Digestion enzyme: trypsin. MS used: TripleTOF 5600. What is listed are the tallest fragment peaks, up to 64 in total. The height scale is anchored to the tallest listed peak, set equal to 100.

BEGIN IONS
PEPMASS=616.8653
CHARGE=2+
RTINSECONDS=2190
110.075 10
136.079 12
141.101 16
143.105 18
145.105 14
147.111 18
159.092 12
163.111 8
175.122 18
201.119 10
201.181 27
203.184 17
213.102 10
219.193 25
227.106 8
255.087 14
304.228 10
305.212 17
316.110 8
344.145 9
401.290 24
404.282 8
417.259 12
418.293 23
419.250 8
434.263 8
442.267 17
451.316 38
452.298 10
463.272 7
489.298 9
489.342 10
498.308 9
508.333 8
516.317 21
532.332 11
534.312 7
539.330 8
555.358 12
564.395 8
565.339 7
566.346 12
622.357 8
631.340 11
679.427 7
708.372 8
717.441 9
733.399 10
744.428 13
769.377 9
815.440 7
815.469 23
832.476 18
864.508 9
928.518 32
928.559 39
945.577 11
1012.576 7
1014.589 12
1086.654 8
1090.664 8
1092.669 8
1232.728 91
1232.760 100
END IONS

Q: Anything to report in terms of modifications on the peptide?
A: Yes, it bears an iTRAQ 8-plex tag on the N-terminus.

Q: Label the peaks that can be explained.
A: 305.212 intact tag, 401.290 y3, 418.293 b1, 489.342 b2, 498.308 y4-H2O, 516.317 y4, 631.340 y5, 717.441 b4, 744.428 y6, 815.469 y7, 832.476 b5, 1232.760 p

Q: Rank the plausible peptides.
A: (itraq8)-LALDDLLR (very high, 99%)

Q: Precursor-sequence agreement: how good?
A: We calculate m/z 616.8794, so the error is -22.9 ppm.

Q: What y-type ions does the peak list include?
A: y3, y4, y5, y6 and y7.

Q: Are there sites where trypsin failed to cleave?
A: The peptide contains none.

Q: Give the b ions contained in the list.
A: b1, b2, b4 and b5.